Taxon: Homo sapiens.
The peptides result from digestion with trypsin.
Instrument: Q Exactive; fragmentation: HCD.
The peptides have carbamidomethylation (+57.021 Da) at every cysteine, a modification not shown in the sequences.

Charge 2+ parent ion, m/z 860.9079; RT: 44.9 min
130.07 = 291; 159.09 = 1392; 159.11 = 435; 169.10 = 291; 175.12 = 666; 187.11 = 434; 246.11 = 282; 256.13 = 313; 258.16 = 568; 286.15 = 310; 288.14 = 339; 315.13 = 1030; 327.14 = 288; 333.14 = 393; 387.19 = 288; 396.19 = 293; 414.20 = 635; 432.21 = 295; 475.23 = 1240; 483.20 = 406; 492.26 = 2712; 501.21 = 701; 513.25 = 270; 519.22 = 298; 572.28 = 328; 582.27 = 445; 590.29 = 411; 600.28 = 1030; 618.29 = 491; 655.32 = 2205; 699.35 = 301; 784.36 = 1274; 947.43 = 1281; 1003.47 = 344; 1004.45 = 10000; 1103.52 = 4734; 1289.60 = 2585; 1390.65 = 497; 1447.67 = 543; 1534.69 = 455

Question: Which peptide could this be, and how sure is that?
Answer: VSSGTWVGYQ[Deamidated]YPGYR
Reliability: 99%
Close rivals: n/a

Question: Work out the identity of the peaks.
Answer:
159.09,W immonium
159.11,a2
169.10,b2-18
175.12,y1
187.11,b2
246.11,internal-SGT
256.13,b3-18
258.16,internal-WV-28
286.15,internal-WV
333.14,internal-SSGT
414.20,b5-18
432.21,b5
475.23,y4-17
492.26,y4
590.29,a6
600.28,b6-18
618.29,b6
655.32,y5
699.35,b7-18
784.36,y6
947.43,y7
1004.45,y8
1103.52,y9
1289.60,y10
1390.65,y11
1447.67,y12
1534.69,y13